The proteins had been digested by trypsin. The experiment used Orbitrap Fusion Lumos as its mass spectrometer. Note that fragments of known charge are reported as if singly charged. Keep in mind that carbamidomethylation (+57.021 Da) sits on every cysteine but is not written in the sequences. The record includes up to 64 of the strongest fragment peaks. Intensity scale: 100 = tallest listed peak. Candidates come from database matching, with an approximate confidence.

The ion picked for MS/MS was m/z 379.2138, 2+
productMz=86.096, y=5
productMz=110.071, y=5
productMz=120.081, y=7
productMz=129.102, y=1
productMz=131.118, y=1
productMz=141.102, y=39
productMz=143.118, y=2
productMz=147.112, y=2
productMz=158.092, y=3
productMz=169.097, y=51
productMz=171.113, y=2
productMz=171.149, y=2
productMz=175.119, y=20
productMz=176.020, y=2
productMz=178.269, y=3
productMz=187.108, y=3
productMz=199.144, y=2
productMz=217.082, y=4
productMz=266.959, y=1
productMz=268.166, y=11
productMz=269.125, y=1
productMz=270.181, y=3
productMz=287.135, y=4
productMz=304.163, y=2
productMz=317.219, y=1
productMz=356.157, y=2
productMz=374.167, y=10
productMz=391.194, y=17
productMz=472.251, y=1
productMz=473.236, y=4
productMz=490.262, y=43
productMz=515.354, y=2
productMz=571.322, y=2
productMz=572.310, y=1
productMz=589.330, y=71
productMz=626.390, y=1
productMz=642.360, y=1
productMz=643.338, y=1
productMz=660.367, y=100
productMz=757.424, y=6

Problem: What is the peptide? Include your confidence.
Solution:
- PAVVSER, probability 99%

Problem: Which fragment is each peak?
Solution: {"141.102": "a2", "143.118": "int AV-CO", "158.092": "y1-NH3", "169.097": "b2", "171.113": "int AV", "171.149": "int VV-CO", "175.119": "y1", "187.108": "int VS", "199.144": "int VV", "217.082": "int SE", "268.166": "b3", "270.181": "int AVV", "287.135": "y2-NH3", "304.163": "y2", "374.167": "y3-NH3", "391.194": "y3", "472.251": "y4-H2O", "473.236": "y4-NH3", "490.262": "y4", "571.322": "y5-H2O", "572.310": "y5-NH3", "589.330": "y5", "642.360": "y6-H2O", "643.338": "y6-NH3", "660.367": "y6", "757.424": "prec"}

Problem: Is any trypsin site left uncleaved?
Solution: Count: 0.

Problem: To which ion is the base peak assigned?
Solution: Ion y6 is the peak at m/z 660.367: the last 6 residues (AVVSER), charge 1+.